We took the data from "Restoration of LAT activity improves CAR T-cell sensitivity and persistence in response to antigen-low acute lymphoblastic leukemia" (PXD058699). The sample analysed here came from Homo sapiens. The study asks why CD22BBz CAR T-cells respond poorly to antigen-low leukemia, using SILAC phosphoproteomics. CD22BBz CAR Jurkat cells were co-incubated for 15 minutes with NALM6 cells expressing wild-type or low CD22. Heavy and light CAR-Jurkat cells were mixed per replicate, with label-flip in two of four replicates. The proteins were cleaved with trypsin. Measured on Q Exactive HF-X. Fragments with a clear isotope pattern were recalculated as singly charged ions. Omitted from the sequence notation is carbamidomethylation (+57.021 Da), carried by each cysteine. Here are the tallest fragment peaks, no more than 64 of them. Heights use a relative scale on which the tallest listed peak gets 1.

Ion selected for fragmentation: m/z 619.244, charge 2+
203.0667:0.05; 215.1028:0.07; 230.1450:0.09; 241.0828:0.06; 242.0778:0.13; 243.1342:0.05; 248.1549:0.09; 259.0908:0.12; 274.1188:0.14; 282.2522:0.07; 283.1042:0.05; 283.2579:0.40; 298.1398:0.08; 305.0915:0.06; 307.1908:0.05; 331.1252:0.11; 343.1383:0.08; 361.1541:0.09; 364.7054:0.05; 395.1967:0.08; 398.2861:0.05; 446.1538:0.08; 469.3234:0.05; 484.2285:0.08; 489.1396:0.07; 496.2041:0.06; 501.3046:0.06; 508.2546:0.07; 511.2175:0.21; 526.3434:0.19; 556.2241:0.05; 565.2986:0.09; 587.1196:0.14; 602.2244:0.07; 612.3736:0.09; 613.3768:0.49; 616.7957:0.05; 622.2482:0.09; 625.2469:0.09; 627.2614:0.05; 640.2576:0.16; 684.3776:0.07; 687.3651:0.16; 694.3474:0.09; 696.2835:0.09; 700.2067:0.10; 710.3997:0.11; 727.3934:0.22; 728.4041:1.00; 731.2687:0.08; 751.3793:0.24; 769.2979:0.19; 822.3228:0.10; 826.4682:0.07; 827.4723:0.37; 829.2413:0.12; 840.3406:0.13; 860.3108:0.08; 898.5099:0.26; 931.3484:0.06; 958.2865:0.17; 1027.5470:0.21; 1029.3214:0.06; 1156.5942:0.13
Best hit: DGS(ph)FGEGLTM(ox)K, probability 90%
PTMs: phosphorylation on S3 and oxidation on M10
Chemical formula: C48H77N12O22PS
Monoisotopic mass: 1236.4734 Da
Protein: Tetratricopeptide repeat protein 7A (TTC7A, Q9ULT0)
Position in protein: 645-655
Species: Homo sapiens
Observed mass: 1236.473 Da
Peaks accounted for:
203.0667:0.05 ?; 215.1028:0.07 ?; 230.1450:0.09 ?; 241.0828:0.06 ?; 242.0778:0.13 b3-H3PO4; 243.1342:0.05 ?; 248.1549:0.09 ?; 259.0908:0.12 ?; 274.1188:0.14 ?; 282.2522:0.07 ?; 283.1042:0.05 ?; 283.2579:0.40 ?; 298.1398:0.08 ?; 305.0915:0.06 ?; 307.1908:0.05 ?; 331.1252:0.11 ?; 343.1383:0.08 ?; 361.1541:0.09 ?; 364.7054:0.05 ?; 395.1967:0.08 y3; 398.2861:0.05 ?; 446.1538:0.08 ?; 469.3234:0.05 ?; 484.2285:0.08 y9-H3PO4++; 489.1396:0.07 ?; 496.2041:0.06 ?; 501.3046:0.06 y5-CH4SO; 508.2546:0.07 ?; 511.2175:0.21 ?; 526.3434:0.19 ?; 556.2241:0.05 ?; 565.2986:0.09 y5; 587.1196:0.14 ?; 602.2244:0.07 ?; 612.3736:0.09 ?; 613.3768:0.49 ?; 616.7957:0.05 ?; 622.2482:0.09 ?; 625.2469:0.09 ?; 627.2614:0.05 ?; 640.2576:0.16 ?; 684.3776:0.07 ?; 687.3651:0.16 y7-CH4SO; 694.3474:0.09 y6; 696.2835:0.09 ?; 700.2067:0.10 ?; 710.3997:0.11 ?; 727.3934:0.22 ?; 728.4041:1.00 ?; 731.2687:0.08 ?; 751.3793:0.24 y7; 769.2979:0.19 ?; 822.3228:0.10 ?; 826.4682:0.07 ?; 827.4723:0.37 ?; 829.2413:0.12 ?; 840.3406:0.13 ?; 860.3108:0.08 ?; 898.5099:0.26 ?; 931.3484:0.06 ?; 958.2865:0.17 ?; 1027.5470:0.21 ?; 1029.3214:0.06 ?; 1156.5942:0.13 ?